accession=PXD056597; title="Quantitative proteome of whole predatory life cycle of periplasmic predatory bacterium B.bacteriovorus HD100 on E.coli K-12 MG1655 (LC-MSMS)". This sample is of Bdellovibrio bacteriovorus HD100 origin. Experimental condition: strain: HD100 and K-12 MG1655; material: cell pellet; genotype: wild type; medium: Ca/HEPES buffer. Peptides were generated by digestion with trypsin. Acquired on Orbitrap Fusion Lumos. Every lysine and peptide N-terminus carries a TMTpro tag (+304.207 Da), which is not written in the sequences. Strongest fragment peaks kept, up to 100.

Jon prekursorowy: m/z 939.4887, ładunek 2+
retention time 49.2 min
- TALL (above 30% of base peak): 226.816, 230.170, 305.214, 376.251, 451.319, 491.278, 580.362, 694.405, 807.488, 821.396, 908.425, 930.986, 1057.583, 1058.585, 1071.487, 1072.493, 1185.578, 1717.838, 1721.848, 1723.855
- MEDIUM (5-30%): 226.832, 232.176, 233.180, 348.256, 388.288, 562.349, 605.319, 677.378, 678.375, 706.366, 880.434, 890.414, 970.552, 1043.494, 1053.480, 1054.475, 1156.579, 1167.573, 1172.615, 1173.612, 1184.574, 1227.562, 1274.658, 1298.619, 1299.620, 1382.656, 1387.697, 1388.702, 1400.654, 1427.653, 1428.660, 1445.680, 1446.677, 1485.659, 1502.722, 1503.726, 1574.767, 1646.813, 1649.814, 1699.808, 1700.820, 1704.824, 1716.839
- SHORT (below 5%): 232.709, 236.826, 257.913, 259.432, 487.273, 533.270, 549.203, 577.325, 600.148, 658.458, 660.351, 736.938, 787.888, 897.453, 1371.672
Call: ADNTDSYINEK
Reliability: 99%
Modified residues: only the fixed ones; Precursor mass error: -1.9 ppm; Matched intensity: 55%; Bonds covered: 10 of 10; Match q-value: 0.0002; Source protein: Glycine--tRNA ligase (glyQS, Q6MNT9); Taxon: Bdellovibrio bacteriovorus
Matched peaks:
mz,ion
694.405,y3
821.396,b5
491.278,b2
451.319,y1
376.251,b1
1072.493,b7 M+1
1058.585,y6 M+1
580.362,y2
1057.583,y6
305.214,cleaved tag
1071.487,b7
908.425,b6
807.488,y4
1184.574,b8
605.319,b3
1054.475,b7-18 M+1
1053.480,b7-18
706.366,b4
1299.620,b9 M+1
1043.494,a7
1387.697,y9
1298.619,b9
1173.612,y7 M+1
970.552,y5
1172.615,y7
348.256,a1
890.414,b6-18
1427.653,b10
562.349,y2-18
1156.579,a8
678.375,a4
677.378,y3-17
1502.722,y10
880.434,a6
577.325,a3